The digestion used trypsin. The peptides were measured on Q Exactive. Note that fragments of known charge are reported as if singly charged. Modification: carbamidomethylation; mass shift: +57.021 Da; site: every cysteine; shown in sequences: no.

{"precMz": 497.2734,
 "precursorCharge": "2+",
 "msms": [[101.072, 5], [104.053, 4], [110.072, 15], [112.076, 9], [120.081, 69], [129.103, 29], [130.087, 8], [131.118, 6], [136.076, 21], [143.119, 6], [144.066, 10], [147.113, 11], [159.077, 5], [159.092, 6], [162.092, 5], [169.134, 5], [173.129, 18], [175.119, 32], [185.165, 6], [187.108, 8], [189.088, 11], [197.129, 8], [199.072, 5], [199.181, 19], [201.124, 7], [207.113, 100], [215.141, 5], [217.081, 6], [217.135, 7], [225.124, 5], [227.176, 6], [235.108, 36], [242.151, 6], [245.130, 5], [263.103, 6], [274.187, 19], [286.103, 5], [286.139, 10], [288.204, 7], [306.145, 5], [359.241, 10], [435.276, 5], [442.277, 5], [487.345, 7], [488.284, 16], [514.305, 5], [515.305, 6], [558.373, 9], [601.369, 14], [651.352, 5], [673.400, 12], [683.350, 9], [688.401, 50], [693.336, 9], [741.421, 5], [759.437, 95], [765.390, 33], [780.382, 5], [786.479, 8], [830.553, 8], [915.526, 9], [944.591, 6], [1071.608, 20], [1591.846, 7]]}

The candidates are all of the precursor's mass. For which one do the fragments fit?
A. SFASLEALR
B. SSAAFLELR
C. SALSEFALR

A; SFASLEALR.

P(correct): 0.99
Peak annotations:
immonium F	120.081
int AS	159.077
int SL-CO	173.129
y1	175.119
int SL	201.124
a2	207.113
b2	235.108
y2	288.204
b3	306.145
y3	359.241
y4	488.284
y5	601.369
y6	688.401
y7-H2O	741.421
y7	759.437